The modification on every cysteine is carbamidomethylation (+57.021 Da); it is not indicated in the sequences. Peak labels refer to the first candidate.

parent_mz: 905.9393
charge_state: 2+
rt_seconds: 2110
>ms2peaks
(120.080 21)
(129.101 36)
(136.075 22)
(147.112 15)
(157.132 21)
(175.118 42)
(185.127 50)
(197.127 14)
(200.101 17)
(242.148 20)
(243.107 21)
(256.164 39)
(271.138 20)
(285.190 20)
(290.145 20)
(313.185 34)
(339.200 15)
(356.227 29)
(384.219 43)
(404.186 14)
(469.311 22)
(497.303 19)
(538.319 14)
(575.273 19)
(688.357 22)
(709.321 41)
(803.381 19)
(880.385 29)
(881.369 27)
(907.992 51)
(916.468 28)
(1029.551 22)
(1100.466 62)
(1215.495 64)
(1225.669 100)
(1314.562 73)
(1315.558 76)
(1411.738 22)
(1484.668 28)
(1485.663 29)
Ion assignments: 175.118 [y1]; 290.145 [y2]; 404.186 [y4]; 709.321 [y7]; 880.385 [y9]; 1100.466 [y11]; 1215.495 [y12]; 1314.562 [y13]; 1484.668 [y15]; 185.127 [b2]; 256.164 [b3]; 384.219 [b5]; 497.303 [b6]; 157.132 [a2]; 356.227 [a5]; 469.311 [a6]; 200.101 [internal-AAG]; 242.148 [internal-AGI]; 271.138 [internal-AAAG]; 313.185 [internal-AAGI]; 120.080 [imm F]; 136.075 [imm Y]; 1315.558 [y13 M+1]; 1485.663 [y15 M+1]
Top candidate: LAAAGIVDGYGNGTFGGDR - very strong, 99%
Modifications: none
Monoisotopic mass: 1809.8646 Da
Error: -0.3 ppm
Observed mass: 1809.864 Da
Residues whose order the peaks leave open: L1-A2, G9-Y10, G11-N12, G13-F15

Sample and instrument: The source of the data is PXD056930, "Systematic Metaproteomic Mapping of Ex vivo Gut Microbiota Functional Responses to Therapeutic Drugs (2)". Sample details: organism: human gut metagenome; material: feces (ex vivo cultured gut microbiota). The protease here was trypsin. The instrument in this experiment was Orbitrap Exploris 480; ions were fragmented by HCD.